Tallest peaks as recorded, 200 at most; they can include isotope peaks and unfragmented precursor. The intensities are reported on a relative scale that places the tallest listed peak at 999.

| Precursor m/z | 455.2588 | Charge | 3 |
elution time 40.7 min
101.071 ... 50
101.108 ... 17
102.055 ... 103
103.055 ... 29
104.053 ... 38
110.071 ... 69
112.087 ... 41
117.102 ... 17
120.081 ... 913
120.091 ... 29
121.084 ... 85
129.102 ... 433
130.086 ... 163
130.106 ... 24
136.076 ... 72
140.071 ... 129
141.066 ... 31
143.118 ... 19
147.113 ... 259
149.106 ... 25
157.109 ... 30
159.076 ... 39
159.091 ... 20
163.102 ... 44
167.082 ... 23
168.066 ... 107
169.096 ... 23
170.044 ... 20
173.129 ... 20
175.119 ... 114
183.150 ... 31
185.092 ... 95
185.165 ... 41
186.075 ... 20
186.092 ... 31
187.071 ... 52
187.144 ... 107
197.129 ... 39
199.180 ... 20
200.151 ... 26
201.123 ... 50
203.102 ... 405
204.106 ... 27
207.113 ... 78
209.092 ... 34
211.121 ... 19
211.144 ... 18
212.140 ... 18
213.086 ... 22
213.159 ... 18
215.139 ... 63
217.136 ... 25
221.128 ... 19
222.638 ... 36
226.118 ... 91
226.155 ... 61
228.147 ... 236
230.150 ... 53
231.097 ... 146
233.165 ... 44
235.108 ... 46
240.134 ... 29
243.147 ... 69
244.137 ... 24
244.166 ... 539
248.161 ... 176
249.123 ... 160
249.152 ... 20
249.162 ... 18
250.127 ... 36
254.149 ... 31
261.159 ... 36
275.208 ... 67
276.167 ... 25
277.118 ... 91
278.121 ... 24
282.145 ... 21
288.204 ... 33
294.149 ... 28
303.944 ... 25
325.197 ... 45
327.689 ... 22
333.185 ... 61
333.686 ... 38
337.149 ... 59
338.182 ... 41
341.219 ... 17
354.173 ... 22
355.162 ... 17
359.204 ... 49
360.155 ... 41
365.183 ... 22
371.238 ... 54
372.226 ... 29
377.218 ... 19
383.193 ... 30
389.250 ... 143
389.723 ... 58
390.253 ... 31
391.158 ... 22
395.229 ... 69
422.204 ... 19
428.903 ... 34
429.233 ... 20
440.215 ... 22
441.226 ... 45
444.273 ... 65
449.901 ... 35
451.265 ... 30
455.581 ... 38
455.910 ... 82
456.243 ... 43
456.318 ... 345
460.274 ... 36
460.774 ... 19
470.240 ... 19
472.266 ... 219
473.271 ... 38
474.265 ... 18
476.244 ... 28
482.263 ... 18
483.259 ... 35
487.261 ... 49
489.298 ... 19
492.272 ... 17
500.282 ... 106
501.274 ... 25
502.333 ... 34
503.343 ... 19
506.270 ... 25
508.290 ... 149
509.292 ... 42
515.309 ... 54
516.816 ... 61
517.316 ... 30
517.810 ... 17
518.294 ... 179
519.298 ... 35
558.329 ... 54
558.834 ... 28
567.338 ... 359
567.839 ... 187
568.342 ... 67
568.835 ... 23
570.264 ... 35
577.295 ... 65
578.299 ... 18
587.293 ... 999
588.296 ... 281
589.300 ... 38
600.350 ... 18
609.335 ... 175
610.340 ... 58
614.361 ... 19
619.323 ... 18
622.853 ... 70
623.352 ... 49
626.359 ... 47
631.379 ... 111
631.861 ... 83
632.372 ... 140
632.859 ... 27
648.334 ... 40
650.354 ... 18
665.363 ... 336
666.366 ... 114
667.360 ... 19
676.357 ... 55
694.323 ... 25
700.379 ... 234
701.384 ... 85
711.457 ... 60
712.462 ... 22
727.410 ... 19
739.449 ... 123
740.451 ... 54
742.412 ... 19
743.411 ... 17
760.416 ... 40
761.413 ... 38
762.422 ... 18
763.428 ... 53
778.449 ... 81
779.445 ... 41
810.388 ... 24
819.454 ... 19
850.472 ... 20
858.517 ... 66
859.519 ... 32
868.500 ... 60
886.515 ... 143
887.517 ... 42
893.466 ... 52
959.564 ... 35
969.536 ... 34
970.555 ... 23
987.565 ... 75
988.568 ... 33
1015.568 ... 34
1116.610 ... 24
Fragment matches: 101.108: immonium K; 102.055: immonium E; 112.087: immonium R-NH3; 120.081: immonium F; 121.084: immonium F isotope; 129.102: y1-H2O; 130.086: y1-NH3; 130.106: y1-H2O isotope; 147.113: y1; 203.102: a2; 204.106: a2 isotope; 213.086: b2-H2O; 230.150: y2-H2O; 231.097: b2; 248.161: y2; 249.162: y2 isotope; 371.238: internal-TIR; 377.218: y3-H2O; 395.229: y3; 451.265: y8-H2O^2; 460.274: y8^2; 460.774: y8^2 isotope; 500.282: internal-ETIR; 516.816: y9^2; 517.316: y9^2 isotope; 558.329: y10-H2O^2; 558.834: y10-H2O^2 isotope; 567.338: y10^2; 567.839: y10^2 isotope; 568.342: y10^2 2nd isotope; 609.335: b11^2; 622.853: y11-H2O^2; 623.352: y11-H2O^2 isotope; 631.861: y11^2; 763.428: y7; 969.536: b9; 1116.610: b10
Candidate peptides: {"TETIRPASIFTK": 0.99}
Modified residues: none | Molecular formula: C61H102N16O19 | Calculated monoisotopic mass: 1362.7507 Da | Precursor mass error: +2.8 ppm | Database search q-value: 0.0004 | Precursor neutral mass: 1362.755 Da | Order not shown by the fragments: P6-I9
Likely also present: RAPFDLFENKK, charge 3, m/z 455.58; its peaks: 228.147: b2; 275.208: y2; 325.197: b3; 389.250: y3; 472.266: b4; 518.294: y4; 587.293: b5; 665.363: y5; 700.379: b6; 778.449: y6

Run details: Sampled organism(s): Mus musculus. Protease: trypsin. Spectra were recorded on Q Exactive HF using HCD fragmentation.